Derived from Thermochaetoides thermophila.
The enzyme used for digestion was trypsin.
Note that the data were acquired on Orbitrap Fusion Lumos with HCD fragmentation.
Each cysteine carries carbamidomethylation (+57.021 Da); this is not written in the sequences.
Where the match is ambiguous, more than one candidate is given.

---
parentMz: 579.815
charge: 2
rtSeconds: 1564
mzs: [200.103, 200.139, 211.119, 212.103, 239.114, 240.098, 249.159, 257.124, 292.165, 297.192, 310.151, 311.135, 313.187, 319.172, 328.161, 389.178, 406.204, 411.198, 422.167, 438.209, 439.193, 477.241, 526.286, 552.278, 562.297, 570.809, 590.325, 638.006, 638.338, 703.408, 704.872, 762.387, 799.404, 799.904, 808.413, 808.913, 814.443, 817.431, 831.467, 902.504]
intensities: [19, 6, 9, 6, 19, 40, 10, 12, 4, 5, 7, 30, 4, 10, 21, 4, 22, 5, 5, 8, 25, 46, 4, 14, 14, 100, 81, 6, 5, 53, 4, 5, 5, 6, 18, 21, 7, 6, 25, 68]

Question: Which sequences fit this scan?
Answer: QQAQILASGSR
Probability correct: 99%

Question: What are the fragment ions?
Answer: 570.81 precursor-H2O^2; 590.33 y6; 902.50 y9; 703.41 y7; 477.24 y5; 240.10 b2-NH3; 311.14 b3-NH3; 439.19 b4-NH3; 831.47 y8; 406.20 y4; 328.16 b3; 239.11 b2-H2O; 200.10 internal-QA; 552.28 b5-NH3; 257.12 b2; 319.17 y3; 438.21 b4-H2O; 310.15 b3-H2O; 814.44 y8-NH3; 389.18 y4-NH3; 313.19 internal-AQI

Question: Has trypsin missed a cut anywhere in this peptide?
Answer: Missed sites: 0.